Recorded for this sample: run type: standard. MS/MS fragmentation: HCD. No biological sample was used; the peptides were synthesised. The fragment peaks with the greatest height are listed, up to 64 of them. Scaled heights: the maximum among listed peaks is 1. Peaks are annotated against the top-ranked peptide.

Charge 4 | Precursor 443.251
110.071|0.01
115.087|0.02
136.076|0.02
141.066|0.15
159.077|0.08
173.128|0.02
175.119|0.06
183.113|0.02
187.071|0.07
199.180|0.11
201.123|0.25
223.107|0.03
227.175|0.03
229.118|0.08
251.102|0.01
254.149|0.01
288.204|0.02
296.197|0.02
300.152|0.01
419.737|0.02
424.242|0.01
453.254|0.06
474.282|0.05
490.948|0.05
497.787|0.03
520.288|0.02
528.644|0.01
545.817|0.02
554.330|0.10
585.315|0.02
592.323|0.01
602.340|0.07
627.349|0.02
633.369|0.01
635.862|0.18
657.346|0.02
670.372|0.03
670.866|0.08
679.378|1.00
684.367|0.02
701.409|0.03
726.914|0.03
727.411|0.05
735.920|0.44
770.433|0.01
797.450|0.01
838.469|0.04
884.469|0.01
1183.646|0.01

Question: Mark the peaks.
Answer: 110.071 = Imm-H; 136.076 = Imm-Y; 159.077 = a2+; 173.128 = int LS-CO; 175.119 = y1+; 183.113 = int LS-H2O; 187.071 = b2+; 199.180 = int LL-CO; 201.123 = int LS; 223.107 = int SY-CO; 227.175 = int LL; 229.118 = int DL; 251.102 = int SY; 288.204 = y2+; 300.152 = b3+; 419.737 = y6++; 424.242 = y9+++; 453.254 = y10+++; 474.282 = y3+; 490.948 = y11+++; 497.787 = y7++; 520.288 = int SYLR; 528.644 = y12+++; 545.817 = y8-NH3++; 554.330 = y8++; 585.315 = y4-NH3+; 602.340 = y4+; 627.349 = y9-NH3++; 635.862 = y9++; 670.372 = y10-H2O++; 670.866 = y10-NH3++; 679.378 = y10++; 701.409 = y5+; 726.914 = y11-H2O++; 727.411 = y11-NH3++; 735.920 = y11++; 838.469 = y6+

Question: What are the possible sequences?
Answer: ADLLSYLRHVQWLR
Est. probability: 0.99

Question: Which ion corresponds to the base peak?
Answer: Ion y10++ is the peak at m/z 679.378: the last 10 residues (SYLRHVQWLR), charge 2+.

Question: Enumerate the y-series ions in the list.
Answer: y1, y2, y3, y4, y5, y6, y7, y8, y9, y10, y11 and y12.